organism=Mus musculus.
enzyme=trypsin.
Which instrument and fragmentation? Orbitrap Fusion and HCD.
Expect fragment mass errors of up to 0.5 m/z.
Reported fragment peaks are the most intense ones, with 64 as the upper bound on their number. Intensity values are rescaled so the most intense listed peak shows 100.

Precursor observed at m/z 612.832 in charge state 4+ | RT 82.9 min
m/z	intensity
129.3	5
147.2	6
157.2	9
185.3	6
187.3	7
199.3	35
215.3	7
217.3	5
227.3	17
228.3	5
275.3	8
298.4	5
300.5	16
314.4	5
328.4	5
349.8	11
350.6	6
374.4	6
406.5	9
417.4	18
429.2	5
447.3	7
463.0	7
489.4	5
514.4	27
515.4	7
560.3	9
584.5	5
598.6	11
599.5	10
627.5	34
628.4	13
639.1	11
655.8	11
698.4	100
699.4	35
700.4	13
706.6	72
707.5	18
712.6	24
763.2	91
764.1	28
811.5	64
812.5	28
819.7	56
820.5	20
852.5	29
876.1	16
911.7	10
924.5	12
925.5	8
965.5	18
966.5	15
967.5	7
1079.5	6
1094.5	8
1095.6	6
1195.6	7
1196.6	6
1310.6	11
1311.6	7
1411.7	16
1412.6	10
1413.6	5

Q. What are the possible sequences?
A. RMEPIAIIITDTEISEFDVKK, 0.99

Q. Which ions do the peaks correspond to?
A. b6 698.4, y13(2+) 763.2, y12(2+) 706.6, b7 811.5, y14(2+) 819.7, b6 iso1 699.4, b11(2+) 627.5, y7 852.5, b7 iso1 812.5, b4 514.4, y8 965.5, b3 417.4, y12 1411.7, y15(2+) 876.1, b8 924.5, y10(2+) 598.6, y11 1310.6, b6(2+) 349.8, y11(2+) 655.8, y16(2+) 911.7, y12 iso1 1412.6, b7(2+) 406.5, y9 1094.5, y2 275.3, b8 iso1 925.5, y10 1195.6, y11 iso1 1311.6, b8(2+) 463.0, b4 iso1 515.4, y3 374.4, y9 iso1 1095.6, y1 147.2, y10 iso1 1196.6, b5(2+) 314.4, y15(3+) 584.5, y4 489.4

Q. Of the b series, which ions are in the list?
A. b3, b4, b5, b6, b7, b8 and b11.

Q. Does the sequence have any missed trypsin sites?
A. The enzyme failed to cut after R1 and K20, giving a count of 2.